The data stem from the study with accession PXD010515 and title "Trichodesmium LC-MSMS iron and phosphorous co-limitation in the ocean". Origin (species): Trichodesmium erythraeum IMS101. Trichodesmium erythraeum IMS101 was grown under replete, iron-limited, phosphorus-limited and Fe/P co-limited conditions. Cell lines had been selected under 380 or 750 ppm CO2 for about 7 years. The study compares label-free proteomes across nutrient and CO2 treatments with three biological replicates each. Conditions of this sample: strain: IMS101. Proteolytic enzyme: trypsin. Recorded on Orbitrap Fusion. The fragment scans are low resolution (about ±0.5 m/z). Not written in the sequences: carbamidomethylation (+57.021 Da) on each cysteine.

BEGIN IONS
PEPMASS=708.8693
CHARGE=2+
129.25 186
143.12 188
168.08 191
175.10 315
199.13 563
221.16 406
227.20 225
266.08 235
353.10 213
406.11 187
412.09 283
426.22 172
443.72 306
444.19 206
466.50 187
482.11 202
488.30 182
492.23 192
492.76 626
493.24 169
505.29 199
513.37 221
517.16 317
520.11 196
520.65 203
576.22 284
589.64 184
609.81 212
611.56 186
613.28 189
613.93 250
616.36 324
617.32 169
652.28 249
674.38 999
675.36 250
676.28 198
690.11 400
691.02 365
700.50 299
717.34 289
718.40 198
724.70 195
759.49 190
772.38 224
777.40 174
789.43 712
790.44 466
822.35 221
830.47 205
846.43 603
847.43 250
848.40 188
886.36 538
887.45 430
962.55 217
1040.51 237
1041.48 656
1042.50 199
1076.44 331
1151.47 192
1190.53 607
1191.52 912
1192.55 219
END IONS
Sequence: IIDNDETQISIR
Match probability: 0.90
Modifications: none
Elemental formula: C59H101N17O23
Precursor mass error: -1.1 ppm
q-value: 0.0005
Source protein: Na-Ca exchanger/integrin-beta4 (Tery_0657, Q118H8)
Residues: 881-892
Observed mass: 1415.724 Da
Residues the ladder does not order: D3-D5, I9-I11
Interpreted peaks:
175.10 → y1
199.13 → a2
227.20 → b2
488.30 → y4
616.36 → y5
617.32 → y5 M+1
652.28 → y11(2+)
717.34 → y6
846.43 → y7
847.43 → y7 M+1
1190.53 → y10